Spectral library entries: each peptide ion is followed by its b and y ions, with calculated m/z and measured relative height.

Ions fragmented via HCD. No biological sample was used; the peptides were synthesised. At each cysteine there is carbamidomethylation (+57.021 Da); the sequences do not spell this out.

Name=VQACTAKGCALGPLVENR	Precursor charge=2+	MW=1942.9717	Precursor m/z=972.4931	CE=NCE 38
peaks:
- 1185.6045=100.0 (y11+)
- 228.1343=58.0 (b2+)
- 1313.6995=46.0 (y12+)
- 784.4312=43.0 (y7+)
- 299.1714=35.0 (b3+)
- 1384.7366=33.0 (y13+)
- 175.1190=32.0 (y1+)
- 289.1619=31.0 (y2+)
- 1128.5830=28.0 (y10+)
- 968.5524=24.0 (y9+)
- 897.5153=23.0 (y8+)
- 727.4097=18.0 (y6+)
- 1485.7842=15.0 (y14+)
- 1716.8519=15.0 (y16+)
- 517.2729=13.0 (y4+)
- 418.2045=11.0 (y3+)
- 1645.8148=10.0 (y15+)
- 657.3533=9.0 (y12++)
$$$$

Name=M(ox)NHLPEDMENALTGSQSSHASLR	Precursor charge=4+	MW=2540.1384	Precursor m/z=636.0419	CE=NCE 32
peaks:
- 565.7811=100.0 (y11++)
- 515.2573=48.0 (y10++)
- 622.3231=48.0 (y12++)
- 853.3509=29.0 (b7+)
- 512.2286=28.0 (b4+)
- 757.3951=25.0 (y7+)
- 649.7606=21.0 (b11++)
- 1029.5072=17.0 (y10+)
- 427.1791=14.0 (b7++)
- 446.2722=14.0 (y4+)
- 486.7465=13.0 (y9++)
- 657.8417=13.0 (y13++)
- 670.3631=13.0 (y6+)
- 984.3914=13.0 (b8+)
- 175.1190=12.0 (y1+)
- 714.8631=12.0 (y14++)
- 583.3311=11.0 (y5+)
- 1130.5549=11.0 (y11+)
- 375.2350=10.0 (y3+)
- 399.1445=10.0 (b3+)
- 614.2421=10.0 (b10++)
- 885.4537=9.0 (y8+)
- 1113.4340=9.0 (b9+)
- 738.3239=8.0 (b6+)
- 972.4857=6.0 (y9+)
- 443.2305=5.0 (y8++)
- 557.2206=5.0 (b9++)
- 492.6993=4.0 (b8++)
- 779.3844=3.0 (y15++)
- 262.0856=2.0 (b2+)
- 288.2030=2.0 (y2+)
- 292.1692=2.0 (y5++)
- 379.2012=2.0 (y7++)
- 844.9047=2.0 (y16++)
- 1243.6389=2.0 (y12+)
- 1298.5140=2.0 (b11+)
- 1227.4769=1.0 (b10+)
$$$$

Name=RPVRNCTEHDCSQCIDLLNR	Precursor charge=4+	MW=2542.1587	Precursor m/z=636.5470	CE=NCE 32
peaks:
- 630.3569=100.0 (y5+)
- 903.4717=58.5 (y7+)
- 743.4410=45.3 (y6+)
- 633.2938=43.4 (b10++)
- 515.3300=41.5 (y4+)
- 475.8752=37.7 (b11+++)
- 547.5721=35.8 (b13+++)
- 820.8544=35.8 (b13++)
- 575.7803=32.1 (b9++)
- 422.5316=28.3 (b10+++)
- 402.2459=22.6 (y3+)
- 504.8859=22.6 (b12+++)
- 507.2509=20.8 (b8++)
- 510.8978=20.8 (y12+++)
- 600.9156=20.8 (b14+++)
- 756.8252=17.0 (b12++)
- 289.1619=13.2 (y2+)
- 175.1190=11.3 (y1+)
- 676.9526=11.3 (b16+++)
- 900.8698=11.3 (b14++)
- 384.1893=9.4 (b9+++)
- 713.3091=9.4 (b11++)
- 1031.5303=9.4 (y8+)
- 1118.5623=9.4 (y9+)
- 1014.9253=7.6 (b16++)
$$$$

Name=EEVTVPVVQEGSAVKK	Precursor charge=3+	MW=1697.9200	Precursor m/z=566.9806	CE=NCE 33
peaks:
- 571.3324=100.0 (y11++)
- 945.5364=23.0 (y9+)
- 1141.6576=16.0 (y11+)
- 846.4680=14.0 (y8+)
- 259.0925=12.0 (b2+)
- 718.4094=12.0 (y7+)
- 589.3668=11.0 (y6+)
- 620.8666=11.0 (y12++)
- 147.1128=7.0 (y1+)
- 275.2078=7.0 (y2+)
- 473.2718=6.0 (y9++)
- 1044.6047=4.0 (y10+)
- 558.2770=3.0 (b5+)
- 671.3904=3.0 (y13++)
- 358.1609=2.0 (b3+)
- 374.2762=2.0 (y3+)
- 459.2086=2.0 (b4+)
- 522.8060=2.0 (y10++)
- 532.3453=2.0 (y5+)
- 720.9247=2.0 (y14++)
- 423.7376=1.0 (y8++)
- 445.3133=1.0 (y4+)
- 655.3297=1.0 (b6+)
$$$$